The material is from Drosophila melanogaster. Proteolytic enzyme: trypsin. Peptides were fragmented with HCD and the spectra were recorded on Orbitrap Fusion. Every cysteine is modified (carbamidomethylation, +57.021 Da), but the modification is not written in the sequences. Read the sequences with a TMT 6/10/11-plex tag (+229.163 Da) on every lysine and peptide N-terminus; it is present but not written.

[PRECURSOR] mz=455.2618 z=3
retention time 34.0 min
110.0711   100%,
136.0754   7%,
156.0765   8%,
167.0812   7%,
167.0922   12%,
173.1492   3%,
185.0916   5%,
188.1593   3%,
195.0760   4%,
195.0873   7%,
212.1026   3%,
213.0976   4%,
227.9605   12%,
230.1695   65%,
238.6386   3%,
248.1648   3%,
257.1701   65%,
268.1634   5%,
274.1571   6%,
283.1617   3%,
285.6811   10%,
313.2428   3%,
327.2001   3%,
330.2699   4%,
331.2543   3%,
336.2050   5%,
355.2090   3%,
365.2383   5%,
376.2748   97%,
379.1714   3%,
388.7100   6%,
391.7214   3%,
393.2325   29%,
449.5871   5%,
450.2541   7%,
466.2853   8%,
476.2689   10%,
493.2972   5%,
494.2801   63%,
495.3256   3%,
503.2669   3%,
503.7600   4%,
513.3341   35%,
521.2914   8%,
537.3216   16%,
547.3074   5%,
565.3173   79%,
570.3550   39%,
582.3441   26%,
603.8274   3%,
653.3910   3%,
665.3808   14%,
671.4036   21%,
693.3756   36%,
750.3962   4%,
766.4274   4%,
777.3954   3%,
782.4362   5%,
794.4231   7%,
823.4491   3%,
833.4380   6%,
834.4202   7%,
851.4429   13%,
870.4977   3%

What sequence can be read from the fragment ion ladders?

The precursor sits at m/z 455.2618 with charge 3+, so the neutral mass is 1362.764 Da.

Here is the y series, read from the C-terminus and starting from water plus a proton (19.018):
y1 376.2748: +357.2570 = K(+229.16)
y2 513.3341: +137.0593 = H
y3 570.3550: +57.0209 = G
y4 671.4036: +101.0486 = T
y6 870.4977: +199.0941 = a gap that may be A + Q (this step gives no order)
Remainder from the last y ion to MH+: 493.27 = a gap that may be T + Y, after taking off the terminal +229.16 (this step gives no order)

b ions: N-terminus first, starting mass one proton (1.007):
b1 393.2325: +392.2252 = Y with the terminal +229.16
b2 494.2801: +101.0476 = T
b3 565.3173: +71.0372 = A
b4 693.3756: +128.0583 = Q
b5 794.4231: +101.0475 = T
b6 851.4429: +57.0198 = G
MH+ minus water minus the last b ion: 494.32 = a gap that may be H + K(+229.16) (this step gives no order)

The peptide YTAQTGHK is the match, with a theoretical mass of 1362.766 Da.

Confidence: firm, 99%
Fragment ions:
- H immonium, 110.0711
- y1+, 376.2748
- b3+, 565.3173
- y2++, 257.1701
- intact tag, 230.1695
- b2+, 494.2801
- y3+, 570.3550
- b4+, 693.3756
- y2+, 513.3341
- b1+, 393.2325
- y4+, 671.4036
- a3+, 537.3216
- a4+, 665.3808
- b6+, 851.4429
- internal GH-CO, 167.0922
- b2-H2O+, 476.2689
- y3++, 285.6811
- a2+, 466.2853
- b5+, 794.4231
- internal GH, 195.0873
- Y immonium, 136.0754
- b6-NH3+, 834.4202
- b6-H2O+, 833.4380
- parent-NH3+++, 449.5871
- b3-H2O+, 547.3074
- a1+, 365.2383
- y4++, 336.2050
- y5-NH3+, 782.4362
- a5+, 766.4274
- y6+, 870.4977
- y4-H2O++, 327.2001
- b5-NH3+, 777.3954
- y4-H2O+, 653.3910
- y5-NH3++, 391.7214
- a6+, 823.4491
- y2-H2O+, 495.3256